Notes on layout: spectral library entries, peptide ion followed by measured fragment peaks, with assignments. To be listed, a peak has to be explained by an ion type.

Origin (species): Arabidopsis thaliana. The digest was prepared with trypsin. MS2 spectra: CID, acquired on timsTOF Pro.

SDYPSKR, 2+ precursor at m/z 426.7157
303.219 2 y2
317.174 2 y5-NH3 2+
366.133 2 b3
372.245 1 y3-H2O
373.227 2 y3-NH3
390.254 12 y3
487.306 100 y4
633.350 5 y5-NH3
650.373 39 y5
765.401 6 y6
852.429 9 precursor
Assignment confidence: 0.99